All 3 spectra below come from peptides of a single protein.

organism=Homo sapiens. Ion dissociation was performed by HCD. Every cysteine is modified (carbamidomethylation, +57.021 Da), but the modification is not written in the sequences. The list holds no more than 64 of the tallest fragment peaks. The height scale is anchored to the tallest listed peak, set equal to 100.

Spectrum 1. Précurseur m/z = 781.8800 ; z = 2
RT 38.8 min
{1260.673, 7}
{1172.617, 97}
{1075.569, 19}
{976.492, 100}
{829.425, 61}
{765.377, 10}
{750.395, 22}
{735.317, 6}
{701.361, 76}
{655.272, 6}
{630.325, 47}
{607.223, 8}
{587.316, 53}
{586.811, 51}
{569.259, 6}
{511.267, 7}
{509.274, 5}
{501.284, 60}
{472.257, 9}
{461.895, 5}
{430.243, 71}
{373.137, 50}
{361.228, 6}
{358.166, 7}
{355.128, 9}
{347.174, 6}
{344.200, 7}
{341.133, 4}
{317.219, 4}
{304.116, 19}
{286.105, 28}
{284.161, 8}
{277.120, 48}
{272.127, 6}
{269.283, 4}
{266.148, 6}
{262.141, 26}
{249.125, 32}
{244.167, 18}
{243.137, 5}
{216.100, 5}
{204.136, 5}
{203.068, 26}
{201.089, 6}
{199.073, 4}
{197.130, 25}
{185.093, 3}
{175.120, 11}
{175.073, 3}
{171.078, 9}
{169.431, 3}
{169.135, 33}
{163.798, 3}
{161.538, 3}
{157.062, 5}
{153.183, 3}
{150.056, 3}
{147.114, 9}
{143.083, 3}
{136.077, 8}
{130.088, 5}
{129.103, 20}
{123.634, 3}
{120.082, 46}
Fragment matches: 175.120 y1 +R; 430.243 y4 +PSA; 501.284 y5 +A; 630.325 y6 +E; 701.361 y7 +A; 829.425 y8 +Q; 976.492 y9 +F; 1075.569 y10 +V; 1172.617 y11 +P; 586.811 y11++; 203.068 b2 +SD; 304.116 b3 +T; 286.105 b3-H2O; 373.137 b4-H2O; 569.259 b6-H2O; 175.073 a2; 169.135 int(PV-CO); 185.093 int(SP); 197.130 int(PV); 201.089 int(AE); 272.127 int(AEA); 284.161 int(SPV); 344.200 int(PVF); 347.174 int(FQA); 472.257 int(PVFQ); 120.082 immonium F; 587.316 y11++ M+1
Sequences that fit:
1) SDTSPVFQAEAPSAR (confidence 0.99)

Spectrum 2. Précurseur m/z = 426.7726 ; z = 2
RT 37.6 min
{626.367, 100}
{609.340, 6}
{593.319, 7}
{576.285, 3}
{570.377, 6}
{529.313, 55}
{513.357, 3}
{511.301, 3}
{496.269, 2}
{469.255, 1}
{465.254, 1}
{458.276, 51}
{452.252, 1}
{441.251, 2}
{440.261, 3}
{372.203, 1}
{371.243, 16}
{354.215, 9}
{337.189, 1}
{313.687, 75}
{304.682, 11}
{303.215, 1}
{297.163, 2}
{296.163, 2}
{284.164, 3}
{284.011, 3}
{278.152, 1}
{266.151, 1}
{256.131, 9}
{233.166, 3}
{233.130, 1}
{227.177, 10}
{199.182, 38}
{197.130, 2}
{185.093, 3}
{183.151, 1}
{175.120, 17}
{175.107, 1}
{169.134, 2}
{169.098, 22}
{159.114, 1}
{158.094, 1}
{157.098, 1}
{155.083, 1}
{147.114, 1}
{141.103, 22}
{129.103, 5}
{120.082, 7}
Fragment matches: 175.120 y1 +R; 371.243 y3 +PV; 458.276 y4 +S; 529.313 y5 +A; 626.367 y6 +P; 313.687 y6++; 227.177 b2 +LL; 158.094 y1-NH3; 354.215 y3-NH3; 440.261 y4-H2O; 441.251 y4-NH3; 511.301 y5-H2O; 609.340 y6-NH3; 304.682 y6-H2O++; 199.182 a2; 141.103 int(PA-CO); 157.098 int(SP-CO); 169.098 int(PA); 169.134 int(PV-CO); 185.093 int(SP); 197.130 int(PV); 256.131 int(PAS); 266.151 int(SPV-H2O); 284.164 int(SPV); 452.252 int(PASPV)
Sequences that fit:
1) LLPASPVR (confidence 0.99)

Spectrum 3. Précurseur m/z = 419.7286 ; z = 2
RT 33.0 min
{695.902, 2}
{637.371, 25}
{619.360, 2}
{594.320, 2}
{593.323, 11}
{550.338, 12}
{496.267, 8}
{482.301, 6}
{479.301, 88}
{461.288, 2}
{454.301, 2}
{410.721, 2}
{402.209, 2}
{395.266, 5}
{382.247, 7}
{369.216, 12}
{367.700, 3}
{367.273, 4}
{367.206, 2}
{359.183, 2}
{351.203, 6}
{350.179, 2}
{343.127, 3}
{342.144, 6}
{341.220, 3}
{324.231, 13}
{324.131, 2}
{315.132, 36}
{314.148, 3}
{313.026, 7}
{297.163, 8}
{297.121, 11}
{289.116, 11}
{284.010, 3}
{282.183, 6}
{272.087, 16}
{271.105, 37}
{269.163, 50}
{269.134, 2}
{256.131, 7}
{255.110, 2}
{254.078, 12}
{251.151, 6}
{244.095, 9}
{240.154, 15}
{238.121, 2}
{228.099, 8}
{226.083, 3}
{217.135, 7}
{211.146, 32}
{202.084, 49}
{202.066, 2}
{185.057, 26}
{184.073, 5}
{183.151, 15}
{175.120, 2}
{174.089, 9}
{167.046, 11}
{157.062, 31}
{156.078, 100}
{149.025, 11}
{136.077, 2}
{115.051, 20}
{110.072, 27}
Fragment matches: 156.078 y1 +H; 269.163 y2 +I; 382.247 y3 +L; 479.301 y4 +P; 240.154 y4++; 550.338 y5 +A; 637.371 y6 +S; 202.084 b2 +SN; 289.116 b3 +S; 251.151 y2-H2O; 461.288 y4-H2O; 619.360 y6-H2O; 367.206 y7-H2O++; 367.700 y7-NH3++; 184.073 b2-H2O; 185.057 b2-NH3; 271.105 b3-H2O; 272.087 b3-NH3; 342.144 b4-H2O; 343.127 b4-NH3; 174.089 a2; 410.721 p-H2O++; 183.151 int(PL-CO); 211.146 int(PL); 238.121 int(SAP-H2O); 256.131 int(SAP); 282.183 int(APL); 324.231 int(PLI); 369.216 int(SAPL); 395.266 int(APLI); 110.072 immonium H
Sequences that fit:
1) SNSAPLIH (confidence 0.99)

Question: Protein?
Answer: PPP2R1A-PPP2R2A-interacting phosphatase regulator 1 (PABIR1, Q96E09).

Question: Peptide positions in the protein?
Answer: SNSAPLIH (35-42), SDTSPVFQAEAPSAR (45-59), LLPASPVR (72-79).

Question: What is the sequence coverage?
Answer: 31 out of 287 residues (11%).